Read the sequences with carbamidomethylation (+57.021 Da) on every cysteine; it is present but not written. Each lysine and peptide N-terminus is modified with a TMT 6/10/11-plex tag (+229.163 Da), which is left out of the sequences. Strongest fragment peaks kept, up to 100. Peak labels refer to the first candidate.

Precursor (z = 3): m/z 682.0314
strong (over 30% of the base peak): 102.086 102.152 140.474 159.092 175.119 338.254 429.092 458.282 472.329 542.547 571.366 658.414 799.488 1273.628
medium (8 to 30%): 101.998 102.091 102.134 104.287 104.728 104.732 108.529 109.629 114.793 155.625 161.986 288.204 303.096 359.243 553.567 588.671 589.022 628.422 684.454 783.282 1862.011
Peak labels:
| m/z | ion |
|---|---|
| 571.37 | b3 |
| 159.09 | Imm-W |
| 799.49 | b5 |
| 1273.63 | b9 |
| 472.33 | y4 |
| 658.41 | y5 |
| 458.28 | b2 |
| 175.12 | y1 |
| 684.45 | b4 |
| 359.24 | y3 |
| 288.20 | y2 |
Proposed peptide: EVLLDEDDDLWIALR, 0.99
Elemental formula: C89[13C]4H147N20[15N]O30
Precursor error: -0.2 ppm
Explained intensity: 42%
Bond coverage: 10 of 14
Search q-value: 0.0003
Protein's organism: Rattus norvegicus
Observed mass: 2043.072 Da
Residues the ladder does not order: E1-V2, E6-D9

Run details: Sample organism: Rattus norvegicus. The sample: strain: INS-1E; material: cell lysate; medium: Krebs-Ringer bicarbonate HEPES buffer; multiplexed conditions: high glucose 16.7 mM and low glucose 2.5 mM at 5, 30 and 60 min. Protein cleavage by trypsin. Instrument for these spectra: LTQ Orbitrap Elite.